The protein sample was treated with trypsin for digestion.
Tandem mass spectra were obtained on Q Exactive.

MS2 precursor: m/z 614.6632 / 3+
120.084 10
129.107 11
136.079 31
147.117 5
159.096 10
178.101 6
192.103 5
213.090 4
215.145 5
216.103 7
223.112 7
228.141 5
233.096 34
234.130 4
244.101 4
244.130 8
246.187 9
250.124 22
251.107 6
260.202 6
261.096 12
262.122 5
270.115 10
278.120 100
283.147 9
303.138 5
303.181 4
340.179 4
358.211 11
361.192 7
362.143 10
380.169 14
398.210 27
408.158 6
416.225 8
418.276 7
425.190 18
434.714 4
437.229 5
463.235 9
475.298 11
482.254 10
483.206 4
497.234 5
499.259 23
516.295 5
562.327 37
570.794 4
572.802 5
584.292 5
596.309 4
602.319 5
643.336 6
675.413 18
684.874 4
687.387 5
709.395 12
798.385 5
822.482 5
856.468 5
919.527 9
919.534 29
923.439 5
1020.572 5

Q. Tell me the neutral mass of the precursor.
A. 1840.968 Da, i.e. (m/z − 1.00728) × 3.

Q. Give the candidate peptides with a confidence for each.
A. YNFPGDKTPFISGSALK
Probability: 0.99

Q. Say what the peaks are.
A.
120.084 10 imm F
129.107 11 y1-H2O
136.079 31 a1
147.117 5 y1
159.096 10 ?
178.101 6 ?
192.103 5 ?
213.090 4 ?
215.145 5 ?
216.103 7 int. GSA
223.112 7 ?
228.141 5 ?
233.096 34 ?
234.130 4 int. NF-CO
244.101 4 ?
244.130 8 int. DK
246.187 9 ?
250.124 22 a2
251.107 6 ?
260.202 6 y2
261.096 12 b2-NH3
262.122 5 int. NF
270.115 10 int. PGD
278.120 100 b2
283.147 9 ?
303.138 5 int. SGSA
303.181 4 ?
340.179 4 ?
358.211 11 ?
361.192 7 ?
362.143 10 ?
380.169 14 ?
398.210 27 int. PGDK
408.158 6 b3-NH3
416.225 8 ?
418.276 7 y4
425.190 18 b3
434.714 4 ?
437.229 5 ?
463.235 9 ?
475.298 11 y5
482.254 10 ?
483.206 4 ?
497.234 5 ?
499.259 23 int. PGDKT
516.295 5 ?
562.327 37 y6
570.794 4 ?
572.802 5 ?
584.292 5 b10 2+
596.309 4 int. PGDKTP
602.319 5 ?
643.336 6 ?
675.413 18 y7
684.874 4 ?
687.387 5 ?
709.395 12 y14 2+
798.385 5 ?
822.482 5 y8
856.468 5 ?
919.527 9 y9
919.534 29 ?
923.439 5 b8
1020.572 5 y10

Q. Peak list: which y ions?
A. y1, y2, y4, y5, y6, y7, y8, y9, y10 and y14.

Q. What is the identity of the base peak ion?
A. m/z 278.120 is b2: the first 2 residues (YN), charge 1+.

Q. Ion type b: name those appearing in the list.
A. b2, b3, b8 and b10.